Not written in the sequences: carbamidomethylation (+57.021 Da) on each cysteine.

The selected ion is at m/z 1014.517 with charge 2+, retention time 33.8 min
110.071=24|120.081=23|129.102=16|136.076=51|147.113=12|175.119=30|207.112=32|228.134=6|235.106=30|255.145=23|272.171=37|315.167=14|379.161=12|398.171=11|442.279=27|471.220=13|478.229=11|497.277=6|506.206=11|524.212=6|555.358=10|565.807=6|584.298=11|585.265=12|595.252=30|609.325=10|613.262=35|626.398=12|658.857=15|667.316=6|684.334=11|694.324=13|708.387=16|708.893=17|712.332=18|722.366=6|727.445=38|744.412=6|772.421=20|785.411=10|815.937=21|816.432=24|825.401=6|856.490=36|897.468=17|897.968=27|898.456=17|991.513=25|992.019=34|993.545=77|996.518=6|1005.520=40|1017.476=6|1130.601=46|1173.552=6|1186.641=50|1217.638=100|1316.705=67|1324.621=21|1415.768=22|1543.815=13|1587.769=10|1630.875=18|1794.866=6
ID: SFYSGAVVSHHETALGLPR
Est. probability: 99%
Chemical formula: C91H138N26O27; Calculated mass: 2027.0225 Da; Protein: Zinc finger and BTB domain-containing protein 20 (ZBTB20, Q9HC78)
What each peak is:
ion	m/z
y1+	175.119
y2+	272.171
y4+	442.279
y5+	555.358
y6+	626.398
y7+	727.445
y8+	856.490
y9+	993.545
y9++	497.277
y10+	1130.601
y10++	565.807
y11+	1217.638
y11++	609.325
y12+	1316.705
y12++	658.857
y13+	1415.768
y13++	708.387
y15++	772.421
y16+	1630.875
y16++	815.937
y17++	897.468
b2+	235.106
b3+	398.171
b6+	613.262
b7+	712.332
y2-NH3+	255.145
b5-H2O+	524.212
b6-H2O+	595.252
b7-H2O+	694.324
b10-H2O+	1017.476
a2+	207.112
a6+	585.265
a7+	684.334
prec-H2O++	1005.520
int GAV	228.134
int SGAV	315.167
int YSGA	379.161
H immonium	110.071
F immonium	120.081
Y immonium	136.076
y13++ isotope	708.893
y16++ isotope	816.432
y17++ isotope	897.968

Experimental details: Sample from Homo sapiens. Conditions of this sample: run type: fraction series; strain: HCCLM3; material: cells; health: hepatocellular carcinoma; method: Q Exactive, data-dependent LC-MS/MS. The method of fragmentation was HCD.